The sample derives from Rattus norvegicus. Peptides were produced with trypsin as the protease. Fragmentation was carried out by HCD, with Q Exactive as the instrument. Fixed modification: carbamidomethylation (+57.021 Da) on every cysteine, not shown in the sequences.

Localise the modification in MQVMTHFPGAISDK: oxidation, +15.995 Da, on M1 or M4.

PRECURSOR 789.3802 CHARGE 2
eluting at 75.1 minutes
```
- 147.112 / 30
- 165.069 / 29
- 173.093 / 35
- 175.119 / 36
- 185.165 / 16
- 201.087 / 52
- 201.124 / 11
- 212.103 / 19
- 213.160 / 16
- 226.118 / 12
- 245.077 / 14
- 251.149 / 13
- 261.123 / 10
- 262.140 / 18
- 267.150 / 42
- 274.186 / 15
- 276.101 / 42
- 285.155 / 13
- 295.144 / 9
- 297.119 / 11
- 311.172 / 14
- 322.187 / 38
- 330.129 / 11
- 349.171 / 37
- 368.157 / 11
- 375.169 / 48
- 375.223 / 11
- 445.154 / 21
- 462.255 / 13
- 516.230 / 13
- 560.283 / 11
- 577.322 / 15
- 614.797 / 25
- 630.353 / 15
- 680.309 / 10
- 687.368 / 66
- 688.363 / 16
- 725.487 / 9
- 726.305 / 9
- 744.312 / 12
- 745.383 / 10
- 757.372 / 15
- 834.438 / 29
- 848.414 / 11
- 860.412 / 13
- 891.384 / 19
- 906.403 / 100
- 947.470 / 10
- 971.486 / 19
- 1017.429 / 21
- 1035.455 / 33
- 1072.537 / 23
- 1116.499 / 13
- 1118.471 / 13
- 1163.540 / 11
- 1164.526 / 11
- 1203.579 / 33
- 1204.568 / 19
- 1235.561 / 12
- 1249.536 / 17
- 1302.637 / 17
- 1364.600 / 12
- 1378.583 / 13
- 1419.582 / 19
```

Judged by b2 at 276.101, b3 at 375.169 and y11 at 1203.579, the fit is to M1 and not to M4. The modification is on M1: M[Oxidation]QVMTHFPGAISDK.

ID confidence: firm, 99%
Matched peaks: 687.368 (y7) | 375.169 (b3) | 276.101 (b2) | 349.171 (y3) | 1203.579 (y11) | 147.112 (y1) | 834.438 (y8) | 1072.537 (y10) | 891.384 (b7) | 212.103 (b2-CH4SO) | 971.486 (y9) | 262.140 (y2) | 1302.637 (y12) | 757.372 (precursor-CH4SO(2+)) | 311.172 (b3-CH4SO) | 1116.499 (b10) | 462.255 (y4) | 226.118 (internal PGA) | 744.312 (b6) | 726.305 (b6-H2O)